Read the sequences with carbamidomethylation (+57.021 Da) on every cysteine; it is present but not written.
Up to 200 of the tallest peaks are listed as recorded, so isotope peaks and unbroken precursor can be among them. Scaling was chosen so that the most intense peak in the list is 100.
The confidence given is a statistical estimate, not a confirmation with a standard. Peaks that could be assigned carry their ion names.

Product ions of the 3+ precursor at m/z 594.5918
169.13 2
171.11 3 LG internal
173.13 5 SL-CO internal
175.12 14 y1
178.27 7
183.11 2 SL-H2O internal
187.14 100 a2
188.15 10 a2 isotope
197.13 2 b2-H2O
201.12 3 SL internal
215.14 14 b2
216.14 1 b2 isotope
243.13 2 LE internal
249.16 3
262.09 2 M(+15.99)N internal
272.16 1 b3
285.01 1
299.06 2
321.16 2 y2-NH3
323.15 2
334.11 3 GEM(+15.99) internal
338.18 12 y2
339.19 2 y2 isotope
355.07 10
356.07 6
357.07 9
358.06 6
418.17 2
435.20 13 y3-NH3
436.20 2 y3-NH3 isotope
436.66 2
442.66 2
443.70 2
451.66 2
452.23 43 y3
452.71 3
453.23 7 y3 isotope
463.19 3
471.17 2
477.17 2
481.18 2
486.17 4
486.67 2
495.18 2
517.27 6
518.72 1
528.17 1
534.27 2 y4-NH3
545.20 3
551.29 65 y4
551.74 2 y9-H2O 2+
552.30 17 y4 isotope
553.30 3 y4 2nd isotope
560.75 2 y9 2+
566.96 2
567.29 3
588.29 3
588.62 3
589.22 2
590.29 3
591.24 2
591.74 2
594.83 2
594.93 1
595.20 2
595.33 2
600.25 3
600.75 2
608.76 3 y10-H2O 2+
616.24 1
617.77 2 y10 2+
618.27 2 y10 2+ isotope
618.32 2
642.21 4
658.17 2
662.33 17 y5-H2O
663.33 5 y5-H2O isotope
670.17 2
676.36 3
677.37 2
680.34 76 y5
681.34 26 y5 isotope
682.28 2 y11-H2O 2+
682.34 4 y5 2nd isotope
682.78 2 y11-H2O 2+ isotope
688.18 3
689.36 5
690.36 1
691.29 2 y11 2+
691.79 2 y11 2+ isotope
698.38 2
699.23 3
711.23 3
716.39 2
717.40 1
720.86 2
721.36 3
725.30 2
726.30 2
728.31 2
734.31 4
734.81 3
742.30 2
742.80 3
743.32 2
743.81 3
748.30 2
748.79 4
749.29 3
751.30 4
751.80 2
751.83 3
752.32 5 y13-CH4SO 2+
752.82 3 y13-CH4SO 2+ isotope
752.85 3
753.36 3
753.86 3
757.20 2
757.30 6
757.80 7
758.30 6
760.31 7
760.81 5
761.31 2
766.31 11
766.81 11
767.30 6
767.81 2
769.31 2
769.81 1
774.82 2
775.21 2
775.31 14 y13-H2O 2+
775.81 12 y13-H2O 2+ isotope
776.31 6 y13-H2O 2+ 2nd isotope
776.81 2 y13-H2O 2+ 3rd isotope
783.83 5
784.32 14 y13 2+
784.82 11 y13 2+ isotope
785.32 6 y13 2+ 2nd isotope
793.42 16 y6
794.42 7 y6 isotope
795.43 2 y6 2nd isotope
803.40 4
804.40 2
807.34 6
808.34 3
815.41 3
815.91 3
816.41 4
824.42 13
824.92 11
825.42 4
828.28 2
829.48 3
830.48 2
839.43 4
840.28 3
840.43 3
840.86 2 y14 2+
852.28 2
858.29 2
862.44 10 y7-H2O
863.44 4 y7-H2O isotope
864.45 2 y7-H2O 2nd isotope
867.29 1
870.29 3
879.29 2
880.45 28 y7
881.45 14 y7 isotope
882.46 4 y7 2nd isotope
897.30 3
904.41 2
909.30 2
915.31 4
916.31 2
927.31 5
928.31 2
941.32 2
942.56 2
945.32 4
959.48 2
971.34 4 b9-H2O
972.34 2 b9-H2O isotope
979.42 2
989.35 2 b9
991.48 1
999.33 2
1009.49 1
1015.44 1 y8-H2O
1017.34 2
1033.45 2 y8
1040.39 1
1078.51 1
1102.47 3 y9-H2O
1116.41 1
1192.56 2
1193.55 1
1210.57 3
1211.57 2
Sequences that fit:
1. TLGEM(+15.99)NSESLEVNYR + an aluminium ion in place of three protons (+23.958 Da) (site open) 90%
Protein: DNA replication licensing factor MCM2 (MCM2, P29469); Location: 233-247; Measured neutral mass: 1780.754 Da

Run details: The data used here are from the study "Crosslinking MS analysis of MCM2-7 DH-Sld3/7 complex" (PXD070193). Sampled organism(s): Saccharomyces cerevisiae. The sample: run type: fraction series; material: purified MCM2-7 double hexamer-Sld3/Sld7 protein complex; treatment: BS3 crosslinking; dose: 5 mM BS3; extract: tryptic peptides, size exclusion enriched crosslinked peptides; fraction: SEC fraction 10. Cleavage enzyme: trypsin. Acquisition was done on Orbitrap Fusion Lumos.